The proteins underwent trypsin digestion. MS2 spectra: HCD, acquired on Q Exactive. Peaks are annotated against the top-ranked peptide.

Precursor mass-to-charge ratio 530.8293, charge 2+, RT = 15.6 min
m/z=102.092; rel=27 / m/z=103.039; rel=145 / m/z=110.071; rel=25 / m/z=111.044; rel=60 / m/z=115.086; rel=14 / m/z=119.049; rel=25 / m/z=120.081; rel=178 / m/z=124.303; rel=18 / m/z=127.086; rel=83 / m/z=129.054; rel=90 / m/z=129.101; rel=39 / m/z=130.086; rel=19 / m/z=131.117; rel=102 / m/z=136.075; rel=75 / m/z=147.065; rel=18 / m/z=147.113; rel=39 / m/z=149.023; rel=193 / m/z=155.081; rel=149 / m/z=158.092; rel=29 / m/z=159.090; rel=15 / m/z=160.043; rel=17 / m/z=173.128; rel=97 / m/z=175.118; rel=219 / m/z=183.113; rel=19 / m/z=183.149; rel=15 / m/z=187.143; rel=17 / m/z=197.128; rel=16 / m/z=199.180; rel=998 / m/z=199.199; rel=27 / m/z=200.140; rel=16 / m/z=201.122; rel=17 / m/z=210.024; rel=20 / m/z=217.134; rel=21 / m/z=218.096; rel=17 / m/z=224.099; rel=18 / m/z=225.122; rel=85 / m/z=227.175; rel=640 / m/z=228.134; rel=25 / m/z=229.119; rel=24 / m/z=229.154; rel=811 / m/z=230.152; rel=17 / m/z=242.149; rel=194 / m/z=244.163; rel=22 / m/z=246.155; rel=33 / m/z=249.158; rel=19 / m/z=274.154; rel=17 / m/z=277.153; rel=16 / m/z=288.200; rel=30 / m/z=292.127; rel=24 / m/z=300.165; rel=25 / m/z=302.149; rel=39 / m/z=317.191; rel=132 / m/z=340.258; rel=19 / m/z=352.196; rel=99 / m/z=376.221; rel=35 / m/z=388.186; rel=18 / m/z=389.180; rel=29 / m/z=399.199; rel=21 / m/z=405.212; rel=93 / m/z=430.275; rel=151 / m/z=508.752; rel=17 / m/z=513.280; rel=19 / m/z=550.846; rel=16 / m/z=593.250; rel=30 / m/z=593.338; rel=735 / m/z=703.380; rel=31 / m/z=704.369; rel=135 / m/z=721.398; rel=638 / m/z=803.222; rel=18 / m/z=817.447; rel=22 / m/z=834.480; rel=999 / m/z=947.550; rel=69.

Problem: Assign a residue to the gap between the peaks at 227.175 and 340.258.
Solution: Here the gap is 113.083, a match for leucine or isoleucine (L/I) with its residue mass of 113.084.

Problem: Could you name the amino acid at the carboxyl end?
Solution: R (arginine).

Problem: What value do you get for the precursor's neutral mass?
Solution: That works out to 1059.644 Da: (m/z − 1.00728) × 2.

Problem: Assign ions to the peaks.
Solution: 175.118: y1 +R | 246.155: y2 +A | 317.191: y3 +A | 430.275: y4 +L | 593.338: y5 +Y | 721.398: y6 +Q | 834.480: y7 +I | 227.175: b2 +LI | 340.258: b3 +I | 158.092: y1-NH3 | 300.165: y3-NH3 | 704.369: y6-NH3 | 817.447: y7-NH3 | 199.180: a2 | 242.149: int(IQ) | 249.158: int(YL-CO) | 277.153: int(YL) | 292.127: int(QY) | 405.212: int(IQY) | 136.075: Imm-Y

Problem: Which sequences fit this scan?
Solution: LIIQYLAAR (confidence 0.99)

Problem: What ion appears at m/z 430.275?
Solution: m/z 430.275 is labelled y4, which refers to the last 4 residues (LAAR), charge 1+.

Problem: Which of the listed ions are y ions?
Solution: y1, y2, y3, y4, y5, y6 and y7.

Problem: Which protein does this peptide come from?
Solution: Myosin-I heavy chain (myoI, Q9U1M8, Dictyostelium discoideum), residues 118 to 126.

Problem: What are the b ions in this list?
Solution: b2 and b3.